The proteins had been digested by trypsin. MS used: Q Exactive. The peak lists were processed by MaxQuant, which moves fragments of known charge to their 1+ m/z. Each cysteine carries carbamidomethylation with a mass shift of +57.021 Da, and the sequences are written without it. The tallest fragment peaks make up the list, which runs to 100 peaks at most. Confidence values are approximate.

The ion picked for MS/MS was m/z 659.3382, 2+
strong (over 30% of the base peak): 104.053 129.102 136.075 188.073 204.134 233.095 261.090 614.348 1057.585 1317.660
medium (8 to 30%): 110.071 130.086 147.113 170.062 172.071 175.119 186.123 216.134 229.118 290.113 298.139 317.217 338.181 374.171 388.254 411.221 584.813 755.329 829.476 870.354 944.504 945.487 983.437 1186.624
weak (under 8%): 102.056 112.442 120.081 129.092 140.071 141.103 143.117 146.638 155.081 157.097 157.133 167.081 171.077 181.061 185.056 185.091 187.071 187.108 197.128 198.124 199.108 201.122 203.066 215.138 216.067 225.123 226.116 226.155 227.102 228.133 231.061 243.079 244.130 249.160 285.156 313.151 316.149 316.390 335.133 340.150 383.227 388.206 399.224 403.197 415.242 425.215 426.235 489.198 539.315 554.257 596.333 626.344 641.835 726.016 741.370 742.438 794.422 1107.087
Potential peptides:
#1 MELDSKPEALGK, 99%
PTMs: none
Molecular formula: C56H96N14O20S
Calculated monoisotopic mass: 1316.6646 Da
Backbone bonds with an ion: 10 of 11
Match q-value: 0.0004
Precursor neutral mass: 1316.662 Da
Ion assignments:
* 147.113 = y1
* 204.134 = y2
* 317.217 = y3
* 388.254 = y4
* 614.348 = y6
* 742.438 = y7
* 829.476 = y8
* 415.242 = y8^2
* 944.504 = y9
* 1057.585 = y10
* 1186.624 = y11
* 261.090 = b2
* 374.171 = b3
* 489.198 = b4
* 129.102 = y1-H2O
* 130.086 = y1-NH3
* 186.123 = y2-H2O
* 187.108 = y2-NH3
* 596.333 = y6-H2O
* 584.813 = y11-H2O^2
* 243.079 = b2-H2O
* 983.437 = b9-H2O
* 233.095 = a2
* 1317.660 = prec
* 185.056 = internal-DS-H2O
* 198.124 = internal-SK-H2O
* 199.108 = internal-PE-CO
* 201.122 = internal-LD-CO
* 203.066 = internal-DS
* 216.134 = internal-SK
* 226.155 = internal-KP
* 227.102 = internal-PE
* 229.118 = internal-LD
* 298.139 = internal-PEA
* 316.149 = internal-LDS
* 411.221 = internal-PEAL
* 426.235 = internal-KPEA
* 102.056 = imm(E)
* 104.053 = imm(M)